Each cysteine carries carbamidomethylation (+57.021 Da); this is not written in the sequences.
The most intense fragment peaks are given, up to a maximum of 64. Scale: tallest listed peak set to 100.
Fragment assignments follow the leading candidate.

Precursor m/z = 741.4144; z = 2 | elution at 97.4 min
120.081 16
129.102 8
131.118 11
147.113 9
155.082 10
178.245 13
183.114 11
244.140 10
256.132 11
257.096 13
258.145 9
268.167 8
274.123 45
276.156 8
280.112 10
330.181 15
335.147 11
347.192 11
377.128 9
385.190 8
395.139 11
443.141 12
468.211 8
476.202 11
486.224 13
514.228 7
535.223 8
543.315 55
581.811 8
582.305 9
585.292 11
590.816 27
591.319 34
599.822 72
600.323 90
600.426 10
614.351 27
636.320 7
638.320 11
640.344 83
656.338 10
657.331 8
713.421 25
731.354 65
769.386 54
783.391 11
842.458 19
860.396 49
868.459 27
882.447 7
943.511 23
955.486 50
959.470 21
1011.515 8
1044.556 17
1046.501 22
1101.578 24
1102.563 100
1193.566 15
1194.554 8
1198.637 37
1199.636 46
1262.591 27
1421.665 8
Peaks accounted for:
- 147.113: y1
- 276.156: y2
- 347.192: y3
- 543.315: y5
- 614.351: y6
- 713.421: y7
- 842.458: y8
- 943.511: y9
- 1044.556: y10
- 1101.578: y11
- 1198.637: y12
- 599.822: y12++
- 129.102: y1-H2O
- 258.145: y2-H2O
- 590.816: y12-H2O++
- 256.132: PGT internal
- 268.167: GIP internal
- 486.224: PGTTE internal
- 585.292: PGTTEV internal
- 591.319: y12-H2O++ isotope
- 600.323: y12++ isotope
- 1199.636: y12 isotope
Ranking:
1) LGIPGTTEVAPVAEK	secure, 99%
PTMs: none; Formula: C66H112N16O22; Share of listed intensity explained: 40%; Backbone bonds with an ion: 11 of 14

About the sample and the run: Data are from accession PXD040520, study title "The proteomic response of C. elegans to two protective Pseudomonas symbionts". Biological source: Caenorhabditis elegans. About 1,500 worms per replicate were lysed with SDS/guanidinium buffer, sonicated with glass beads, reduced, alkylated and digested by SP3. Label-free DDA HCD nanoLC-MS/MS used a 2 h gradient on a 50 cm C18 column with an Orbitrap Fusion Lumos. Sample conditions: material: whole body; genotype: wild type; treatment: Escherichia coli OP50 (control); time: 12 h post L4 (young adult); medium: peptone-free medium plates. Protease: trypsin. Precursors were fragmented using HCD; instrument: Orbitrap Fusion Lumos.